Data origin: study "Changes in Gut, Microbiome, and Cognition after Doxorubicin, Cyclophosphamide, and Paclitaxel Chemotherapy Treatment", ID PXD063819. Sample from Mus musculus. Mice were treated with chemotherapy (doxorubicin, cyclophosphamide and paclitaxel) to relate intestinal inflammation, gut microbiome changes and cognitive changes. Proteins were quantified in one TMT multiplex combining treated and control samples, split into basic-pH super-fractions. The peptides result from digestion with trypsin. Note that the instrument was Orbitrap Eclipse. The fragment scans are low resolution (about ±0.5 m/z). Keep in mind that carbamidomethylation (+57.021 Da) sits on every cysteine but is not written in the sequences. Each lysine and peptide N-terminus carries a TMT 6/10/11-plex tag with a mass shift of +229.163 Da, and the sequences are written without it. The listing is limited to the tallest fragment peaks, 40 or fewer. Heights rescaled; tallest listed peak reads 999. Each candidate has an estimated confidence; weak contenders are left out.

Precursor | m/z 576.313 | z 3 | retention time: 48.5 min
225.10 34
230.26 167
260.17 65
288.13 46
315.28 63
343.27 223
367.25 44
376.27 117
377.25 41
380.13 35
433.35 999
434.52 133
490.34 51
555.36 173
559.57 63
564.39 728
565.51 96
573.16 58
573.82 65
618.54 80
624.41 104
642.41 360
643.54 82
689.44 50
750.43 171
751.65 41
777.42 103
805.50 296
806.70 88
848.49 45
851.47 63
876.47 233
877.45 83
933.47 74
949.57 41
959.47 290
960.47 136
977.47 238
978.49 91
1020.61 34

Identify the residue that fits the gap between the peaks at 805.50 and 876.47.
Difference 70.97, in line with alanine (A) (residue mass 71.04).

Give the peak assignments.
376.27 y1, 433.35 y2, 564.39 y3, 750.43 y4, 851.47 y5, 343.27 b1, 555.36 b3, 642.41 b4, 805.50 b5, 876.47 b6, 977.47 b7, 624.41 b4-H2O, 959.47 b7-H2O, 315.28 a1, 377.25 y1 isotope, 434.52 y2 isotope, 565.51 y3 isotope, 643.54 b4 isotope, 877.45 b6 isotope, 960.47 b7-H2O isotope, 978.49 b7 isotope

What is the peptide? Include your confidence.
LPDSYATWMGK
Estimated probability: 0.99

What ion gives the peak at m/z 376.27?
Peak m/z 376.27 -> y1: the last residue (K), charge 1+.

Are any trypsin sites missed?
Missed sites: 0.

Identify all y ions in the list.
y1, y2, y3, y4 and y5.

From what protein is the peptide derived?
Xaa-Pro dipeptidase (Pepd, Q11136), residues 100 to 110.